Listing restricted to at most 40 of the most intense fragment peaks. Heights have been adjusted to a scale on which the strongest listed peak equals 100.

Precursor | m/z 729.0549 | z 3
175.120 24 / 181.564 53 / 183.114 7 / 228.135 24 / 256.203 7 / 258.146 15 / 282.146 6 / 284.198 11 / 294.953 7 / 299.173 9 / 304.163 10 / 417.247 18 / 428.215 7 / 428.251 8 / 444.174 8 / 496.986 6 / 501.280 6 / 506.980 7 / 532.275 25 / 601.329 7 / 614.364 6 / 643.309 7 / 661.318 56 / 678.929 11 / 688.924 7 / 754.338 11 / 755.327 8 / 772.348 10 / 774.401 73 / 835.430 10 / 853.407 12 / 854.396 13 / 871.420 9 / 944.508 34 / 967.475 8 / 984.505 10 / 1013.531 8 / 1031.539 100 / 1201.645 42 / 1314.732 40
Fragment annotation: 175.120 (y1), 304.163 (y2), 417.247 (y3), 532.275 (y4), 661.318 (y5), 774.401 (y6), 944.508 (y7), 1031.539 (y8), 1201.645 (y9), 601.329 (y9++), 1314.732 (y10), 228.135 (b2), 299.173 (b3), 428.215 (b4), 772.348 (b7), 871.420 (b8), 984.505 (b9), 643.309 (y5-H2O), 1013.531 (y8-H2O), 282.146 (b3-NH3), 754.338 (b7-H2O), 755.327 (b7-NH3), 853.407 (b8-H2O), 854.396 (b8-NH3), 967.475 (b9-NH3), 256.203 (int(LK[Acetyl]-CO)), 258.146 (int(K[Acetyl]S)), 284.198 (int(LK[Acetyl])), 428.251 (int(K[Acetyl]SK[Acetyl])), 444.174 (int(NAEE))
Suggested sequence: INAEENTVLK[Acetyl]SK[Acetyl]LEDIER [probable, 90%]
Monoisotopic mass: 2184.1274 Da | Error: +7.1 ppm | Explained intensity: 84% | Cleavages seen: 14 of 17 | Source protein: Intracellular protein transport protein USO1 (USO1, P25386) | Position in protein: 1600-1617

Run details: organism=Saccharomyces cerevisiae. The digestion used trypsin. The mass spectrometer used was Orbitrap Eclipse, with HCD as the fragmentation method.